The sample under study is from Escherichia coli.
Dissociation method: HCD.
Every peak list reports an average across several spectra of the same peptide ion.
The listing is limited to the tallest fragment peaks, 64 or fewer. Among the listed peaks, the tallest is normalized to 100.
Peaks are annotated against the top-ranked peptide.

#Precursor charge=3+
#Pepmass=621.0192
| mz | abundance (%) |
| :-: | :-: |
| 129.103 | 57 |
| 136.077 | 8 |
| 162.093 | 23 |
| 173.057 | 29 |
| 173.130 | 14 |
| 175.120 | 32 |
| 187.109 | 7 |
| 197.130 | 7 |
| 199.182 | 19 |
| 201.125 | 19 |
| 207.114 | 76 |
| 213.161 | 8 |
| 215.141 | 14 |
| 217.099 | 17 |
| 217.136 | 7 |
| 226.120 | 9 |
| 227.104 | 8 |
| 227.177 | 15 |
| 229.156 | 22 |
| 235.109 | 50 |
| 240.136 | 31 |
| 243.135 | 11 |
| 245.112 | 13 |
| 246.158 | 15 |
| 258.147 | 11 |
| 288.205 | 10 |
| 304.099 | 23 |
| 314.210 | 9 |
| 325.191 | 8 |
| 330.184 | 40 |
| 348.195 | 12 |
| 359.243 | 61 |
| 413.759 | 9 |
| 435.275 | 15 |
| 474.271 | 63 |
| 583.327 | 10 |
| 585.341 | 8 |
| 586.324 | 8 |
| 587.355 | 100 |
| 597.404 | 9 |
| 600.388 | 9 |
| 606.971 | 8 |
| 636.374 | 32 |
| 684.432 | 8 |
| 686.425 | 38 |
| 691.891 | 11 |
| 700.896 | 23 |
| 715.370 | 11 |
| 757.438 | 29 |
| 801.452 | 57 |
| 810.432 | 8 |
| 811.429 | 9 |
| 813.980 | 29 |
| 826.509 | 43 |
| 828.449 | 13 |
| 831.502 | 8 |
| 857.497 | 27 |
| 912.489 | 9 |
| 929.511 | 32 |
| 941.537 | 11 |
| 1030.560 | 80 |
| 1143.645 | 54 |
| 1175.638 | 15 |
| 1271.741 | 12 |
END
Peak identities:
175.120  y1 +R
246.158  y2 +A
359.243  y3 +I
474.271  y4 +D
587.355  y5 +L
686.425  y6 +V
801.452  y7 +D
929.511  y8 +Q
1030.560  y9 +T
1143.645  y10 +L
1271.741  y11 +K
636.374  y11^2+
700.896  y12^2+ +E
757.438  y13^2+ +L
813.980  y14^2+ +L
857.497  y15^2+ +S
235.109  b2 +FS
348.195  b3 +L
831.502  b7
1175.638  b10 +TQD
912.489  y8-NH3
691.891  y12-H2O^2+
217.099  b2-H2O
330.184  b3-H2O
207.114  a2
173.130  int SL-CO
197.130  int LT-H2O
199.182  int LL-CO
201.125  int SL
213.161  int VL
215.141  int LT
227.177  int LL
240.136  int EK-H2O
243.135  int LE
258.147  int EK
314.210  int SLL
Ranked matches:
1) FSLLEKLTQDVLDIAR [almost certain]
Formula: C84H141N21O26
Monoisotopic mass: 1860.0357 Da
Explained intensity: 73%
Bond coverage: 15 of 15
Protein's organism: Escherichia coli